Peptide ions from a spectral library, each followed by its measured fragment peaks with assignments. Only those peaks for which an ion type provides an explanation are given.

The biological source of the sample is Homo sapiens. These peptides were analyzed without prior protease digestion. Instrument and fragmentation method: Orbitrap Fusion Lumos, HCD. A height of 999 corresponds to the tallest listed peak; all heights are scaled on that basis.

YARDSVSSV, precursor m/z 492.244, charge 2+
118.086 | 427 (y1)
136.076 | 309 (Imm-Y)
147.077 | 101 (SS-CO internal)
157.061 | 63 (SS-H2O internal)
175.072 | 292 (SS internal)
187.108 | 194 (y2-H2O)
205.119 | 849 (y2)
207.112 | 99 (a2)
235.108 | 46 (b2)
274.140 | 89 (y3-H2O)
292.151 | 98 (y3)
381.184 | 51 (b7-H2O++)
391.210 | 52 (b3)
424.697 | 55 (b8-H2O++)
565.274 | 57 (a5)
593.269 | 250 (b5)
664.343 | 558 (a6)
692.337 | 892 (b6)
751.374 | 311 (a7)
761.358 | 429 (b7-H2O)
779.369 | 999 (b7)
838.406 | 280 (a8)
848.391 | 426 (b8-H2O)
866.401 | 752 (b8)
Reliability: confident

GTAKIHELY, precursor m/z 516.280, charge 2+
110.072 | 186 (Imm-H)
136.076 | 291 (Imm-Y)
159.077 | 152 (b2)
182.081 | 423 (y1)
212.103 | 130 (b3-H2O)
295.166 | 234 (y2)
304.679 | 246 (b6++)
360.196 | 141 (b7-H2O++)
369.201 | 999 (b7++)
380.193 | 113 (IHE internal)
416.738 | 322 (b8-H2O++)
425.743 | 346 (b8++)
453.283 | 129 (b5-H2O)
471.295 | 136 (b5)
507.273 | 190 (prec-H2O++)
608.352 | 297 (b6)
737.397 | 595 (b7)
802.444 | 154 (y6)
873.485 | 157 (y7)
Reliability: confident

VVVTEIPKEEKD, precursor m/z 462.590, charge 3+
171.149 | 760 (a2)
173.129 | 133 (VT-CO internal)
183.113 | 121 (VT-H2O internal)
199.144 | 289 (b2)
201.123 | 146 (VT internal)
203.103 | 51 (TE-CO internal)
226.155 | 88 (PK internal)
231.098 | 253 (TE internal)
312.155 | 275 (VTE-H2O internal)
330.166 | 146 (VTE internal)
344.182 | 44 (TEI internal)
355.199 | 57 (PKE internal)
373.191 | 75 (y6++)
391.183 | 49 (y3)
429.732 | 51 (y7++)
484.240 | 112 (PKEE internal)
502.215 | 36 (y4-H2O)
520.225 | 48 (y4)
544.778 | 213 (y9++)
585.307 | 43 (y10-H2O++)
594.313 | 202 (y10++)
612.336 | 291 (PKEEK internal)
648.319 | 40 (y5)
745.374 | 999 (y6)
858.457 | 202 (y7)
969.494 | 56 (y8-H2O)
987.500 | 176 (y8)
1088.548 | 251 (y9)
Reliability: confident

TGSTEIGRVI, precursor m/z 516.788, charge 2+
131.082 | 152 (a2)
132.102 | 60 (y1)
159.076 | 439 (b2)
161.092 | 45 (ST-CO internal)
171.077 | 89 (ST-H2O internal)
189.087 | 66 (ST internal)
203.103 | 46 (TE-CO internal)
213.087 | 41 (TE-H2O internal)
218.114 | 45 (a3)
228.098 | 146 (b3-H2O)
231.098 | 93 (TE internal)
231.170 | 46 (y2)
246.108 | 184 (b3)
300.119 | 73 (STE-H2O internal)
318.130 | 40 (STE internal)
329.146 | 133 (b4-H2O)
347.156 | 43 (b4)
385.231 | 44 (y7-H2O++)
387.272 | 44 (y3)
401.705 | 50 (b8++)
428.748 | 102 (y8-H2O++)
444.293 | 858 (y4)
457.259 | 41 (y9-H2O++)
458.188 | 101 (b5-H2O)
476.199 | 80 (b5)
507.783 | 138 (prec-H2O++)
557.377 | 999 (y5)
668.410 | 89 (y6-H2O)
686.420 | 823 (y6)
769.458 | 39 (y7-H2O)
787.467 | 626 (y7)
802.405 | 76 (b8)
856.489 | 43 (y8-H2O)
874.500 | 494 (y8)
901.479 | 35 (b9)
931.521 | 239 (y9)
Reliability: confident